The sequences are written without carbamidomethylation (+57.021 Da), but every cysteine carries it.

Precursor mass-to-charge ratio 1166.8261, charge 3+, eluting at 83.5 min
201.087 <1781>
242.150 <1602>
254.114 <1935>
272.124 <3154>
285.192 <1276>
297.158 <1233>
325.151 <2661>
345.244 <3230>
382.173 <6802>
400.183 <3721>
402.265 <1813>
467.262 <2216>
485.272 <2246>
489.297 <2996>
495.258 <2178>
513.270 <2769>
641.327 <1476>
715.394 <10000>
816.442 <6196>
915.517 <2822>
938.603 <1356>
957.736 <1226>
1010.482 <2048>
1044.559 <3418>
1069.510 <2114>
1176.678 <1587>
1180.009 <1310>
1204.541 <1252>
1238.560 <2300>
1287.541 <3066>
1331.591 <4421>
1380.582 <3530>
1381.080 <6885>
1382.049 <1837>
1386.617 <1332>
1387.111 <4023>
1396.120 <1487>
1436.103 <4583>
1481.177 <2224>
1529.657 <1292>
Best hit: EAAAGIQWS[Phospho]EEET[Phospho]EDEEEEK[Label:2H(4)]EVTPESGPPK[Label:2H(4)]
Reliability: secure
Also possible: none
Mods: phosphorylation on S9, phosphorylation on T13, a SILAC label on K20 and a SILAC label on K30
Formula: C140H206[2H]8N34O66P2
Theoretical neutral mass: 3497.4412 Da
Share of listed intensity explained: 71%
Bond coverage: 13 of 29
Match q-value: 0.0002
Species: Homo sapiens
Order taken from the database: E1-A2, A4-G5, W8-E19, P24-E25, P28-K30
Assigned peaks:
y(7): 715.394
y(23)-H3PO4²⁺ isotope: 1381.080
b(5)-H2O: 382.173
y(8): 816.442
b(5): 400.183
y(23)-H3PO4²⁺: 1380.582
y(10): 1044.559
y(3): 345.244
b(3): 272.124
y(22)-H3PO4²⁺: 1287.541
y(5): 489.297
y(9): 915.517
b(6): 513.270
b(4)-H2O: 325.151
a(6): 485.272
b(6)-H2O: 495.258
y(18)-H3PO4²⁺: 1010.482
b(3)-H2O: 254.114
y(4): 402.265
b(2): 201.087
int IQ: 242.150
y(11): 1176.678
b(7): 641.327
y(20)-NH3²⁺: 1180.009
y(26)-H3PO4²⁺: 1529.657

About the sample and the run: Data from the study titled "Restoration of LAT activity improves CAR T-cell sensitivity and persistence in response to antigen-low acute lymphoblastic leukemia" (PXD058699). Biological source: Homo sapiens. Sample details: strain: Jurkat (CD22BBz CAR clone) co-incubated with NALM6; material: cells; time: 15 min co-incubation; extract: phosphopeptides (TiO2 and Fe-NTA enrichment); fraction: high pH fraction 11. Peptides were produced with trypsin as the protease. Precursors were fragmented using HCD; instrument: Q Exactive HF-X.